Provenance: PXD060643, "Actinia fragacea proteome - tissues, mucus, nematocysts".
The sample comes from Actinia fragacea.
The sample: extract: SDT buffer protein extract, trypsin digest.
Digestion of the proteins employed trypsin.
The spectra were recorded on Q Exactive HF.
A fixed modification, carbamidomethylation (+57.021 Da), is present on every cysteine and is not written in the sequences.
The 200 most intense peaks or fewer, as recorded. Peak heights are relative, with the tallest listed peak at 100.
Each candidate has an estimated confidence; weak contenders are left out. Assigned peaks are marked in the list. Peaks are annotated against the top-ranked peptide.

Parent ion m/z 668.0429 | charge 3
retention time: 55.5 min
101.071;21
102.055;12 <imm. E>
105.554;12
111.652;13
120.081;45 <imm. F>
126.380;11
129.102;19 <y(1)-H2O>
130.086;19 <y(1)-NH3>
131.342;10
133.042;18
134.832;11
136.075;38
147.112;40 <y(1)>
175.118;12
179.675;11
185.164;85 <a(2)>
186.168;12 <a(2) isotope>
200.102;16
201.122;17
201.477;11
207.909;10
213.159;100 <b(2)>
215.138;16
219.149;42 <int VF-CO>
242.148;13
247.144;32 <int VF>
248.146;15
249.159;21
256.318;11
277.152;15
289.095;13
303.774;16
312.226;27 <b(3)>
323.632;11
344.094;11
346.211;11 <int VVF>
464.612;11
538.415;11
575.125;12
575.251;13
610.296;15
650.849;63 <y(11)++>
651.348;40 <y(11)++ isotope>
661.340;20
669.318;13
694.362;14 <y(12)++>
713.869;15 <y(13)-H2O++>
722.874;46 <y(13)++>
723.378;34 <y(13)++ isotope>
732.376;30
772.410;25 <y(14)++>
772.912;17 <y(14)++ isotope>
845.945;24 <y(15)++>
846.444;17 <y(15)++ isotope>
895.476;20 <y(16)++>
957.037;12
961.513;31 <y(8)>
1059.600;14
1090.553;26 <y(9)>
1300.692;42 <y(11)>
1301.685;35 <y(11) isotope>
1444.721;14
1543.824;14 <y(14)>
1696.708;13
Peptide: IVVFVGSPIESEEKEIVK
How sure: 99%
Molecular formula: C92H152N20O29
Monoisotopic mass: 2001.1034 Da
Error: +1.7 ppm
Share of listed intensity explained: 63%
Bond coverage: 9 of 17
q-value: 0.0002
Residues whose order the peaks leave open: I1-V2, P8-I9, S11-V17